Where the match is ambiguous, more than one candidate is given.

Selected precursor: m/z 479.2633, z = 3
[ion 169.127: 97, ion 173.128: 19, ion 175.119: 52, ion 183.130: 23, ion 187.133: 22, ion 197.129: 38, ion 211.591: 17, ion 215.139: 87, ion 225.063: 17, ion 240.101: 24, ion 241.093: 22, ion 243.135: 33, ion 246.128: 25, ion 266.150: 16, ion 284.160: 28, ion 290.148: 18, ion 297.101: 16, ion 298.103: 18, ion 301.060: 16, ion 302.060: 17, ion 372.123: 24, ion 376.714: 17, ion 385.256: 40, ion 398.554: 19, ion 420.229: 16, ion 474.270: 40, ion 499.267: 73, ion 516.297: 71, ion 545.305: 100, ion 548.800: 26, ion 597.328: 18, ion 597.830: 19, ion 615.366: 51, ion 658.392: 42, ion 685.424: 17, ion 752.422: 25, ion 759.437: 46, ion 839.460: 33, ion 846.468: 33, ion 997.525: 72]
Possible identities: {"LEPVSASHVMPIR": "99%"}
Modifications: none
Formula: C63H106N18O18S
Monoisotopic mass: 1434.7653 Da
Precursor mass error: +1.9 ppm
Protein: D-amino acid oxidase family protein (BruAb2_0462, Q578Q0)
Assigned peaks:
[ion 169.127: 97 = ?, ion 173.128: 19 = ?, ion 175.119: 52 = y1, ion 183.130: 23 = ?, ion 187.133: 22 = ?, ion 197.129: 38 = internal PV, ion 211.591: 17 = ?, ion 215.139: 87 = a2, ion 225.063: 17 = ?, ion 240.101: 24 = ?, ion 241.093: 22 = ?, ion 243.135: 33 = b2, ion 246.128: 25 = ?, ion 266.150: 16 = internal PVS-H2O, ion 284.160: 28 = internal PVS, ion 290.148: 18 = ?, ion 297.101: 16 = ?, ion 298.103: 18 = ?, ion 301.060: 16 = ?, ion 302.060: 17 = ?, ion 372.123: 24 = ?, ion 376.714: 17 = y6 2+, ion 385.256: 40 = y3, ion 398.554: 19 = y11 3+, ion 420.229: 16 = y7 2+, ion 474.270: 40 = ?, ion 499.267: 73 = y9 2+, ion 516.297: 71 = y4, ion 545.305: 100 = ?, ion 548.800: 26 = y10 2+, ion 597.328: 18 = b6, ion 597.830: 19 = ?, ion 615.366: 51 = y5, ion 658.392: 42 = ?, ion 685.424: 17 = ?, ion 752.422: 25 = y6, ion 759.437: 46 = ?, ion 839.460: 33 = y7, ion 846.468: 33 = ?, ion 997.525: 72 = y9]

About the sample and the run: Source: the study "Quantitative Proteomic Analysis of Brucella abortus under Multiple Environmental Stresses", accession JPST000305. The sample under study is from Brucella abortus. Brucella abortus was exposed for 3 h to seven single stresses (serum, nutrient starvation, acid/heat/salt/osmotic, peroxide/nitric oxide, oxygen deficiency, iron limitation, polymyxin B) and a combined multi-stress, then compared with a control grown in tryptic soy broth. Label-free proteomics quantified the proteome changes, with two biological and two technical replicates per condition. Experimental condition: strain: 104-M; material: cells. Protein digestion was performed with trypsin. Measured on Q Exactive.